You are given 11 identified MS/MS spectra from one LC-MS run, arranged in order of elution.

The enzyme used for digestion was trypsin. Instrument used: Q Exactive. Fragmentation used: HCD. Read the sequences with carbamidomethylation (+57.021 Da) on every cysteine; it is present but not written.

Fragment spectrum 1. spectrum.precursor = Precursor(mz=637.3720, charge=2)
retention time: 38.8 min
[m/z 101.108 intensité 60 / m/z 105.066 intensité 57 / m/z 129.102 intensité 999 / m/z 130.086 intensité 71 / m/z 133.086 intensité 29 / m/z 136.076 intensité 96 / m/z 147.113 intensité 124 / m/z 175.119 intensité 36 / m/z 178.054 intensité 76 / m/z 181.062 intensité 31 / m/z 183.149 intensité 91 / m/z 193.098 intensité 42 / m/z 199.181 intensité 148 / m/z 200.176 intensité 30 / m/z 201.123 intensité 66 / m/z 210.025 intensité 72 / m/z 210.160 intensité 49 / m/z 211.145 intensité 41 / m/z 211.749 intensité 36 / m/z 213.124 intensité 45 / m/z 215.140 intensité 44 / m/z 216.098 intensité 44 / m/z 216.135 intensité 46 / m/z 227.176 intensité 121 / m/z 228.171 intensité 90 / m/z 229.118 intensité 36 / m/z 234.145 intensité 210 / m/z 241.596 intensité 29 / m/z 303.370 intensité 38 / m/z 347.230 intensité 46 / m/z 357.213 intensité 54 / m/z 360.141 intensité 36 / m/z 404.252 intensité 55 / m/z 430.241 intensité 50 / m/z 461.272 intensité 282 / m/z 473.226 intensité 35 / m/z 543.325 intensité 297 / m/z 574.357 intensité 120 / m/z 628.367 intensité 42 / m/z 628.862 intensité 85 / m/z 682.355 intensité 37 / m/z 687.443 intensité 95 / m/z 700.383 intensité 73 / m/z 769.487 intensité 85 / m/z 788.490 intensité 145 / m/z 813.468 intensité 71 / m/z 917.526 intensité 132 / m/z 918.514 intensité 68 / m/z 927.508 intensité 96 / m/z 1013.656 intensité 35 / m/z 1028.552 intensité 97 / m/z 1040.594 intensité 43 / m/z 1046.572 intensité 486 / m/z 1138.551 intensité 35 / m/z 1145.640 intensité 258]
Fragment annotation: 147.113 y1 | 234.145 y2 | 347.230 y3 | 404.252 y4 | 461.272 y5 | 574.357 y6 | 687.443 y7 | 788.490 y8 | 917.526 y9 | 1046.572 y10 | 1145.640 y11 | 228.171 b2 | 357.213 b3 | 700.383 b6 | 813.468 b7 | 927.508 b9 | 1040.594 b10 | 129.102 y1-H2O | 130.086 y1-NH3 | 216.135 y2-H2O | 1028.552 y10-H2O | 210.160 b2-H2O | 211.145 b2-NH3 | 101.108 a1 | 200.176 a2 | 628.367 prec-H2O 2+ | 628.862 prec-NH3 2+ | 199.181 internal-LI-CO | 201.123 internal-LS | 215.140 internal-TL | 227.176 internal-LI | 229.118 internal-VE | 360.141 internal-EET | 473.226 internal-EETL
Interpretation: KVEETLIGGLSK, 0.99

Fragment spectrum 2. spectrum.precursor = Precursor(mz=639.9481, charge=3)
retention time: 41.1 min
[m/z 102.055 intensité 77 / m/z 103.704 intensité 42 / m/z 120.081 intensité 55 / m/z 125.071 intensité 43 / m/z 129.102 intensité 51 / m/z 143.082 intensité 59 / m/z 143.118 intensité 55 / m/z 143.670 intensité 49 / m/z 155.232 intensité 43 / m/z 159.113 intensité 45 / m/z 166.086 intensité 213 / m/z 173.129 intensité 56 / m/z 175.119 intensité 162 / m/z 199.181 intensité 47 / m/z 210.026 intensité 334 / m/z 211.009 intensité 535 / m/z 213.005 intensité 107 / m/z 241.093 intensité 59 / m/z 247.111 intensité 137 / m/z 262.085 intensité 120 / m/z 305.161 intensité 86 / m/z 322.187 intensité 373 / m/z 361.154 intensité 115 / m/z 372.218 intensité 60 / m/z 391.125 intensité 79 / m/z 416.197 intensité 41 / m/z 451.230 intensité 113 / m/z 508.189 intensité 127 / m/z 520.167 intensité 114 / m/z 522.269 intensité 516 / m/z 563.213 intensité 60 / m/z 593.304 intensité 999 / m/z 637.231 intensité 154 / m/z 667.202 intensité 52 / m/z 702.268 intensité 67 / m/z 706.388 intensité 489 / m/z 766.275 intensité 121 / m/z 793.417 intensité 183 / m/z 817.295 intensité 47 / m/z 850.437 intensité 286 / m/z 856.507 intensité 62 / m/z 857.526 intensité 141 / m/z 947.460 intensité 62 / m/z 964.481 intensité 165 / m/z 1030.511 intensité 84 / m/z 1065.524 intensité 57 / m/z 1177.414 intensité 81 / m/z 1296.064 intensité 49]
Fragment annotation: 175.119 y1 | 322.187 y2 | 451.230 y3 | 522.269 y4 | 593.304 y5 | 706.388 y6 | 793.417 y7 | 850.437 y8 | 964.481 y9 | 1065.524 y10 | 247.111 b2 | 361.154 b3 | 508.189 b4 | 637.231 b5 | 766.275 b6 | 305.161 y2-NH3 | 947.460 y9-NH3 | 143.082 internal-AA | 262.085 internal-M[+15.9949]N | 391.125 internal-NM[+15.9949]E | 520.167 internal-NM[+15.9949]EE | 102.055 E immonium | 120.081 F immonium
Interpretation: VM[+15.9949]NM[+15.9949]EESTNGSLAAEFR, 0.99

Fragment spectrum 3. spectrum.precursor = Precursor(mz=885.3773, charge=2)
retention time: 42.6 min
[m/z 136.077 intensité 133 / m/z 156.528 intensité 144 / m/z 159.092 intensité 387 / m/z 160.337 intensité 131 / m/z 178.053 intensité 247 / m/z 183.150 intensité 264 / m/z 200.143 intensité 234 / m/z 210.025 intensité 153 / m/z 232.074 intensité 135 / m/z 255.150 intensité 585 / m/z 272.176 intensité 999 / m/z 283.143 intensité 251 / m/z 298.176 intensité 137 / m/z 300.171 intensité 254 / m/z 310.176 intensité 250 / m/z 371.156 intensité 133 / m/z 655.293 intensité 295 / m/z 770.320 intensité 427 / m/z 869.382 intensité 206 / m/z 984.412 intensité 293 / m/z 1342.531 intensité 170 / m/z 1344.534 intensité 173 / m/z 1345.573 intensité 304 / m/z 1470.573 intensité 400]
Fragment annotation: 310.176 y2 | 655.293 y5 | 770.320 y6 | 869.382 y7 | 984.412 y8 | 1470.573 y12 | 300.171 b2 | 272.176 a2 | 136.077 Y immonium | 159.092 W immonium
Interpretation: WLEDNQDVDSEEYK, 0.90

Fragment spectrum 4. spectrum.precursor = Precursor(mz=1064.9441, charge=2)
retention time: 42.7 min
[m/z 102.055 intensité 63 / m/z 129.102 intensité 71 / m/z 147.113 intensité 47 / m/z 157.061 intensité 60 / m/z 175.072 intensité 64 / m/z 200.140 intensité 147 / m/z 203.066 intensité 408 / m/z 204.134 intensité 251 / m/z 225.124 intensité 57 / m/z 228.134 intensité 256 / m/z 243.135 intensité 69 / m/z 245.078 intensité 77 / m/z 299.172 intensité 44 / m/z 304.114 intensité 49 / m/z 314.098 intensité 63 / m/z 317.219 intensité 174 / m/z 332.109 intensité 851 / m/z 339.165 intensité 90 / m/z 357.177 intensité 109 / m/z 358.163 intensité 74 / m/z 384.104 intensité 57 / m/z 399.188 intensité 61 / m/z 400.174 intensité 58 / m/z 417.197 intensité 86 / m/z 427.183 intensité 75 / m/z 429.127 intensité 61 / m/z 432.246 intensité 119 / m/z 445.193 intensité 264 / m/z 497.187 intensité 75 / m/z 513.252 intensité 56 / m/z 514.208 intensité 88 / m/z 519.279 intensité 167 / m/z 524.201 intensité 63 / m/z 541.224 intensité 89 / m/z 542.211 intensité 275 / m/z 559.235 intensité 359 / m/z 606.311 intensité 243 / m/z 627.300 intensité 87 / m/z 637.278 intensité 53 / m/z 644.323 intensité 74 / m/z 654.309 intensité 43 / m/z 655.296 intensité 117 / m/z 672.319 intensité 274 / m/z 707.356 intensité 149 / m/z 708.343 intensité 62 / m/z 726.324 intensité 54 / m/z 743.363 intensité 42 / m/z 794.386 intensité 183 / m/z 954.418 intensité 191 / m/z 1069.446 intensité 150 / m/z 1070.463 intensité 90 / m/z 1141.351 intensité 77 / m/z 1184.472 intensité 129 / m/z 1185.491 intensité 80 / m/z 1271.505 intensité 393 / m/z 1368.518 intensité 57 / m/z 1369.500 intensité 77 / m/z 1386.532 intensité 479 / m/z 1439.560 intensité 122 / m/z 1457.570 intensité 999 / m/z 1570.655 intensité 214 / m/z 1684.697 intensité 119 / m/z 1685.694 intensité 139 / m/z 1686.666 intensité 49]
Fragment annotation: 147.113 y1 | 204.134 y2 | 317.219 y3 | 432.246 y4 | 519.279 y5 | 606.311 y6 | 707.356 y7 | 794.386 y8 | 954.418 y9 | 1069.446 y10 | 1184.472 y11 | 1271.505 y12 | 1386.532 y13 | 1457.570 y14 | 1570.655 y15 | 1684.697 y16 | 203.066 b2 | 332.109 b3 | 445.193 b4 | 559.235 b5 | 672.319 b6 | 743.363 b7 | 129.102 y1-H2O | 1368.518 y13-H2O | 1369.500 y13-NH3 | 1439.560 y14-H2O | 314.098 b3-H2O | 427.183 b4-H2O | 541.224 b5-H2O | 542.211 b5-NH3 | 654.309 b6-H2O | 655.296 b6-NH3 | 726.324 b7-NH3 | 175.072 a2 | 304.114 a3 | 417.197 a4 | 644.323 a6 | 200.140 internal-LN-CO | 225.124 internal-EL-H2O | 228.134 internal-LN | 243.135 internal-EL | 245.078 internal-DE | 299.172 internal-NIA | 339.165 internal-ELN-H2O | 357.177 internal-ELN | 358.163 internal-DEL | 102.055 E immonium | 1685.694 y16 isotope
Interpretation: SDELNIADSDDCSTSSDLGK, 0.99

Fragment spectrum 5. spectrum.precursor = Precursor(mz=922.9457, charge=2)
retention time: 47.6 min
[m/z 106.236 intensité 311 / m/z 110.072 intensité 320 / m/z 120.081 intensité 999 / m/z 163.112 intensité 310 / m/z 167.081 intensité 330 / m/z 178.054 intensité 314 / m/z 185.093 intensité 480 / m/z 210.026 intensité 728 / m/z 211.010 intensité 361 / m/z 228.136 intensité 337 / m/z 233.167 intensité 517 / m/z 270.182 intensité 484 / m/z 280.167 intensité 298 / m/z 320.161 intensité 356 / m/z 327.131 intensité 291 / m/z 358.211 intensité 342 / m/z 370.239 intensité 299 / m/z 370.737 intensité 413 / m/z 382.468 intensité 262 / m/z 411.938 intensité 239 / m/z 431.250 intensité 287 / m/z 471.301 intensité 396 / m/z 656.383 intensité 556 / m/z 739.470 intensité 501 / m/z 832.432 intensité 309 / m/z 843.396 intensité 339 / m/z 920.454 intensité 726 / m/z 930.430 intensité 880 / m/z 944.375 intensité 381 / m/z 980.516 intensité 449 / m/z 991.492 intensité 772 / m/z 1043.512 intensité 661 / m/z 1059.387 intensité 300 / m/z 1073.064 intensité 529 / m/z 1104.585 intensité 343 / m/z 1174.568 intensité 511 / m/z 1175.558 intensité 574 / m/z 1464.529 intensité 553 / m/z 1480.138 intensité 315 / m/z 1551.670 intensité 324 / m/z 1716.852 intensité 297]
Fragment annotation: 358.211 y3 | 471.301 y4 | 843.396 y7 | 930.430 y8 | 1043.512 y9 | 1174.568 y10 | 228.136 b2
Interpretation: INNETVMLSPDCLNPK, 0.90

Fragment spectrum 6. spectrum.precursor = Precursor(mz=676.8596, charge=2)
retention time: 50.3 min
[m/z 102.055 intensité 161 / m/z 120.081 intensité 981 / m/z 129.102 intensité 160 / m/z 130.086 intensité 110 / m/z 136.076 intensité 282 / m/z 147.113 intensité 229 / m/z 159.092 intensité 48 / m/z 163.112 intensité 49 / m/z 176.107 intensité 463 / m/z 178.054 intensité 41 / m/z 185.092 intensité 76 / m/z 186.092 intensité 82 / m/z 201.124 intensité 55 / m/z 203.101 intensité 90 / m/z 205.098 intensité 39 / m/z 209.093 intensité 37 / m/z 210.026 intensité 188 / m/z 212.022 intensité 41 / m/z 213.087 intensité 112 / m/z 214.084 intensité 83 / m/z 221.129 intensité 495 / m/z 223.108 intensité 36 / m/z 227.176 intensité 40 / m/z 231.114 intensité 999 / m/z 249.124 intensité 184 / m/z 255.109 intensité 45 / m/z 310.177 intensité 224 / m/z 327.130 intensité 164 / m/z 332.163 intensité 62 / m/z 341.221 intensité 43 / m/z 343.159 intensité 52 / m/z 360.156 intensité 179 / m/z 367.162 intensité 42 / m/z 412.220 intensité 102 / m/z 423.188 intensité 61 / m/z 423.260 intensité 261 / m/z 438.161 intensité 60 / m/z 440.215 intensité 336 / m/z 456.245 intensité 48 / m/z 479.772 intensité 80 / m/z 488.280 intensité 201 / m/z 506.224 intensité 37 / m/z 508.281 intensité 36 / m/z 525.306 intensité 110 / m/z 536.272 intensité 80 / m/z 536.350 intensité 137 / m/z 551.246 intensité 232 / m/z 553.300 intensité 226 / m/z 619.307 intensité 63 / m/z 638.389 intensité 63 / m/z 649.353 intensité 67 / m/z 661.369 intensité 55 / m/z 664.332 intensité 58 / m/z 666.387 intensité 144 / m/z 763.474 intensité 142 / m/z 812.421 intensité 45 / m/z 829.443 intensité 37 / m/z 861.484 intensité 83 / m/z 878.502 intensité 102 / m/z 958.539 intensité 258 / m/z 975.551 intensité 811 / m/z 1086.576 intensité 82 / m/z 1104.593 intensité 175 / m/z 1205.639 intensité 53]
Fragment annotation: 147.113 y1 | 310.177 y2 | 423.260 y3 | 536.350 y4 | 763.474 y6 | 878.502 y7 | 975.551 y8 | 488.280 y8 2+ | 1104.593 y9 | 1205.639 y10 | 249.124 b2 | 129.102 y1-H2O | 130.086 y1-NH3 | 479.772 y8-NH3 2+ | 1086.576 y9-H2O | 231.114 b2-H2O | 360.156 b3-H2O | 221.129 a2 | 185.092 internal-PD-CO | 213.087 internal-PD | 227.176 internal-LI | 327.130 internal-PDN | 341.221 internal-NLI | 343.159 internal-DNL | 440.215 internal-PDNL | 456.245 internal-DNLI | 553.300 internal-PDNLI | 666.387 internal-PDNLIL | 102.055 E immonium | 120.081 F immonium | 136.076 Y immonium
Interpretation: FTEPDNLILYK, 0.99

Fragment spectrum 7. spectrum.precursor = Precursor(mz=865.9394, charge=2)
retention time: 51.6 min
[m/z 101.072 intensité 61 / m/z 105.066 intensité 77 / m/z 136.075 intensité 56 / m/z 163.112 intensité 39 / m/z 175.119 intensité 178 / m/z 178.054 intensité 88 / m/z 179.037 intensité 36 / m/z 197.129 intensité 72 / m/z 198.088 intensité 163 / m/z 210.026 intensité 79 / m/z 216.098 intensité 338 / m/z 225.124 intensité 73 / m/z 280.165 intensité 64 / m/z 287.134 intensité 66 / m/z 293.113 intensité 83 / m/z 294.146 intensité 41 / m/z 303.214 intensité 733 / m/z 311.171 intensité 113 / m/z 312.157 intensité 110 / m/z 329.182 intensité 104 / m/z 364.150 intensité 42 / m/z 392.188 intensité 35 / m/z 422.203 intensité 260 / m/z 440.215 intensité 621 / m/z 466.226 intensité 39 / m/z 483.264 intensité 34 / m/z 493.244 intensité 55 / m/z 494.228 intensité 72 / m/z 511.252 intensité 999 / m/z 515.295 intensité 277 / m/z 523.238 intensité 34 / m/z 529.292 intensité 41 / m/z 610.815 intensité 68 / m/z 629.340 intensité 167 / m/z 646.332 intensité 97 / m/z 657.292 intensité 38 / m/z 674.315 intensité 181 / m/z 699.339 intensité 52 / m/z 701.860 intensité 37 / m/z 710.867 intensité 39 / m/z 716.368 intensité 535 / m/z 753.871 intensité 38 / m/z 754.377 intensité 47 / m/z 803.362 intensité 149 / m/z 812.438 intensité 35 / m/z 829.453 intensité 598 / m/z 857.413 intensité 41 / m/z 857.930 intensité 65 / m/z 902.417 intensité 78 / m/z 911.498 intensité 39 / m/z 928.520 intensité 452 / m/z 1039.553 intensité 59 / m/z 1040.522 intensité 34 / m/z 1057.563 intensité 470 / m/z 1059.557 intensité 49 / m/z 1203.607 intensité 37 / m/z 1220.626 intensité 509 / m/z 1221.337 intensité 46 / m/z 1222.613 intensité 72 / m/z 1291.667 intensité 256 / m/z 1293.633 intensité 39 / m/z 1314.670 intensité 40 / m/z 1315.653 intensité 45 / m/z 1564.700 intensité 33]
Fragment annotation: 175.119 y1 | 303.214 y2 | 515.295 y4 | 629.340 y5 | 716.368 y6 | 829.453 y7 | 928.520 y8 | 1057.563 y9 | 529.292 y9 2+ | 1220.626 y10 | 610.815 y10 2+ | 1291.667 y11 | 646.332 y11 2+ | 225.124 b2 | 312.157 b3 | 440.215 b4 | 511.252 b5 | 674.315 b6 | 803.362 b7 | 902.417 b8 | 699.339 y6-NH3 | 812.438 y7-NH3 | 911.498 y8-NH3 | 1039.553 y9-H2O | 1203.607 y10-NH3 | 701.860 y12-NH3 2+ | 294.146 b3-H2O | 422.203 b4-H2O | 493.244 b5-H2O | 494.228 b5-NH3 | 657.292 b6-NH3 | 197.129 a2 | 198.088 internal-SQ-H2O | 216.098 internal-SQ | 287.134 internal-SQA | 293.113 internal-YE | 311.171 internal-ISQ-H2O | 329.182 internal-ISQ | 364.150 internal-AYE | 101.072 Q immonium | 136.075 Y immonium
Interpretation: [-17.0265]-QISQAYEVLSNPDKR, 0.99

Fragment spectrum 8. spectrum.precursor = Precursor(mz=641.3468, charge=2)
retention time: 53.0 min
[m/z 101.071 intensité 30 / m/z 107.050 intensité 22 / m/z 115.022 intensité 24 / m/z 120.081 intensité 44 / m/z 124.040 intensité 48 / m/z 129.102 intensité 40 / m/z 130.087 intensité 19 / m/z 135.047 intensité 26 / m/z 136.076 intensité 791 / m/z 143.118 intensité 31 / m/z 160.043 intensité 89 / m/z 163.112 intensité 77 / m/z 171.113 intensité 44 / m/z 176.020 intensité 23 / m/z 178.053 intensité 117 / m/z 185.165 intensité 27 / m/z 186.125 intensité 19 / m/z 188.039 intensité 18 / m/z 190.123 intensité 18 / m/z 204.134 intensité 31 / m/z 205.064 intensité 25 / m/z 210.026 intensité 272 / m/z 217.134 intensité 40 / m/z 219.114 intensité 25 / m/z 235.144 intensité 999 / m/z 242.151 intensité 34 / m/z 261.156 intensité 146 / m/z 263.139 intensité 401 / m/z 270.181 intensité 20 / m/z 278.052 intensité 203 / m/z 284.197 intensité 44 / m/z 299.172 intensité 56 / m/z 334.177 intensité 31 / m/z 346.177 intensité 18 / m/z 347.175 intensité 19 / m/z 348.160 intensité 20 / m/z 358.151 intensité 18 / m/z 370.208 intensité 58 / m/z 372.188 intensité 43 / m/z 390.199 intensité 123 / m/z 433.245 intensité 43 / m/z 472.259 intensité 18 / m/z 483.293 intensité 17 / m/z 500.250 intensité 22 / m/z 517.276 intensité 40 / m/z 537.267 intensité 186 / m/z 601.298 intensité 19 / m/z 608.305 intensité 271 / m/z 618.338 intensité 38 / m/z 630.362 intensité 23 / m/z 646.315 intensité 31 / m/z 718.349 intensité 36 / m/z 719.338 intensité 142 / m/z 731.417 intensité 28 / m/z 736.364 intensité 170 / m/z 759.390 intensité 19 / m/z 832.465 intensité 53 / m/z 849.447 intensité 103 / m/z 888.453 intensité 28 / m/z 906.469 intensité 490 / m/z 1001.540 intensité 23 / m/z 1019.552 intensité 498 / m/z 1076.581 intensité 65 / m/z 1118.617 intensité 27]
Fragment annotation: 204.134 y2 | 261.156 y3 | 390.199 y4 | 537.267 y5 | 608.305 y6 | 736.364 y7 | 849.447 y8 | 906.469 y9 | 1019.552 y10 | 1118.617 y11 | 263.139 b2 | 433.245 b4 | 129.102 y1-H2O | 130.087 y1-NH3 | 186.125 y2-H2O | 372.188 y4-H2O | 718.349 y7-H2O | 719.338 y7-NH3 | 888.453 y9-H2O | 1001.540 y10-H2O | 235.144 a2 | 143.118 internal-LG-CO | 171.113 internal-LG | 219.114 internal-AF | 242.151 internal-LQ | 270.181 internal-VLG | 284.197 internal-LGL | 299.172 internal-GLQ | 370.208 internal-GLQA | 101.071 Q immonium | 120.081 F immonium | 136.076 Y immonium
Interpretation: YVLGLQAFEGGK, 0.99

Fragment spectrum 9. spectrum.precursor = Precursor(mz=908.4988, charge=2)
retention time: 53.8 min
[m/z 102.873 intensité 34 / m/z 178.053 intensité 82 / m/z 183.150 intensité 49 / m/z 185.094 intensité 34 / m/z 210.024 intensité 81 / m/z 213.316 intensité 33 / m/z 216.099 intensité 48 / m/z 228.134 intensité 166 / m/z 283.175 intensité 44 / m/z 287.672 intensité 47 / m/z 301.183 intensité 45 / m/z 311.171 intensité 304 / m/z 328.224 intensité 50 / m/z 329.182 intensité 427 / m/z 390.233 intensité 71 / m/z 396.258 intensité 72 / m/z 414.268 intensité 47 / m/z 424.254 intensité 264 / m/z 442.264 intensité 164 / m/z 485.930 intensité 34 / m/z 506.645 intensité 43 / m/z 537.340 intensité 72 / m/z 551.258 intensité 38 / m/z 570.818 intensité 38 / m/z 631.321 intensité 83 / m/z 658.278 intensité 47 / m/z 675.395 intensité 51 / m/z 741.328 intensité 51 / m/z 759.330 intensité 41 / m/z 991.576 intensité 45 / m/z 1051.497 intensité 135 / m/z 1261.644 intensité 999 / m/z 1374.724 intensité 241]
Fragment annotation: 390.233 y4 | 675.395 y7 | 1051.497 y10 | 1261.644 y12 | 631.321 y12 2+ | 1374.724 y13 | 228.134 b2 | 329.182 b3 | 442.264 b4 | 311.171 b3-H2O | 424.254 b4-H2O | 537.340 b5-H2O | 301.183 a3 | 414.268 a4 | 216.099 internal-NT | 328.224 internal-TIL
Interpretation: LNTILPLSCEATISGVK, 0.90

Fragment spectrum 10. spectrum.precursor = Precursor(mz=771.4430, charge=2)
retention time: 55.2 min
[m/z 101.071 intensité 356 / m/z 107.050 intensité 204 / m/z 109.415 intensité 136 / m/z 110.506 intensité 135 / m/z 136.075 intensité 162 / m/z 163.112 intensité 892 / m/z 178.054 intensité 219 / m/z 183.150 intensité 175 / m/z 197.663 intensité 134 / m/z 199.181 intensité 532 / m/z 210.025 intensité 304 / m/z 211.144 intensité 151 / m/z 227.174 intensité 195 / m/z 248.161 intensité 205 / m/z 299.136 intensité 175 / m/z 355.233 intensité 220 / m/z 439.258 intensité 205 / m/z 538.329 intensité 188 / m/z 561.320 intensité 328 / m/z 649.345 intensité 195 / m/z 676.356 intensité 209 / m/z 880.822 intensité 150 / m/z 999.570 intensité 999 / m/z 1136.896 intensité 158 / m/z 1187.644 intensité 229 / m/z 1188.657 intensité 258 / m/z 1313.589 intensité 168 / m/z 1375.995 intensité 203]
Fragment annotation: 248.161 y2 | 561.320 y5 | 676.356 y6 | 999.570 y9 | 1187.644 y11 | 227.174 b2 | 355.233 b3 | 649.345 y12-H2O 2+ | 199.181 a2 | 183.150 internal-PL-CO | 211.144 internal-PL | 101.071 Q immonium | 1188.657 y11 isotope
Interpretation: LLQSTPLLDVVDTK, 0.90

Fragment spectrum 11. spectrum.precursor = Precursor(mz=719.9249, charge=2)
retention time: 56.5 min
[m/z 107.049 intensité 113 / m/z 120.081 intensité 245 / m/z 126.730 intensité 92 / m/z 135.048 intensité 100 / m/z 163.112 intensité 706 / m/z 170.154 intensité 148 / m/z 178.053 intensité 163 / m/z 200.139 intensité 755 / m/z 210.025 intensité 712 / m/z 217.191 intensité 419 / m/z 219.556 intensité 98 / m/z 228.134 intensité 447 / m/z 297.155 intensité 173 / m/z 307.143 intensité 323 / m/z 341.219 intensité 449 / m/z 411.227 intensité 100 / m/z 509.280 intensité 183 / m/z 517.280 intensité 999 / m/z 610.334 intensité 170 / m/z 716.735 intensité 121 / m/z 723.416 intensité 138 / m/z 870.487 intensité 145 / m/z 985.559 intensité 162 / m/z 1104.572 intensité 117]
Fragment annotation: 307.143 y2 | 517.280 y4 | 985.559 y9 | 228.134 b2 | 341.219 b3 | 200.139 a2
Interpretation: NLLLAQGLVPICK, 0.90